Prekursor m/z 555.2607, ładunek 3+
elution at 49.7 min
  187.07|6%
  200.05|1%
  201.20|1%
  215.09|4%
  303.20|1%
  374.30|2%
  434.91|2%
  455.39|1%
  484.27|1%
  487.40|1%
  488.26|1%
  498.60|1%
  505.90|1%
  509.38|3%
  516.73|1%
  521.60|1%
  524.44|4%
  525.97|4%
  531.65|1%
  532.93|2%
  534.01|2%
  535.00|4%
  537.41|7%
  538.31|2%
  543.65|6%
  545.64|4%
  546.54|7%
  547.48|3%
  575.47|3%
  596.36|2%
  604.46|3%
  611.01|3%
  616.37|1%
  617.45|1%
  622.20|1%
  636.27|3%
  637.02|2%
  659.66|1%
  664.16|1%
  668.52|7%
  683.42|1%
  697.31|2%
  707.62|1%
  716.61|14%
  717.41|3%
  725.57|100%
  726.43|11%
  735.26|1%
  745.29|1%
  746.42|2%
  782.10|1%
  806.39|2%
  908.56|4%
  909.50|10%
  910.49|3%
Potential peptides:
  TLNDAVHSETSGNYR | 99%
Error: +0.3 ppm
Share of listed intensity explained: 56%
Protein match: Annexin (KIW84_010728, A0A9D5BE94)
Location: 290-304
Precursor neutral mass: 1662.760 Da
Residues whose order the peaks leave open: T1-L2, V6-E9, G12-R15
Fragment ions: a2 187.07; b2 215.09; y4 509.38; b10++ 535.00; y10++ 575.47; y11++ 611.01; y12++ 668.52; y6 697.31; y13-H2O++ 716.61; y13++ 725.57

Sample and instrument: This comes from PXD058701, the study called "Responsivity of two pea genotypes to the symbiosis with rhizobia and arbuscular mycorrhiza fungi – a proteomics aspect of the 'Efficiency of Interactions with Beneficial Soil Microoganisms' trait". Sample origin: Lathyrus oleraceus. Experimental condition: strain: k-3358 (low responsive); material: root; treatment: non-inoculated control; time: 4 weeks growth; medium: non-sterile soil. The digesting enzyme was trypsin. The spectra come from LTQ Orbitrap, and fragmentation was by CID. Fragments were measured at unit resolution, so match them within 0.5 m/z.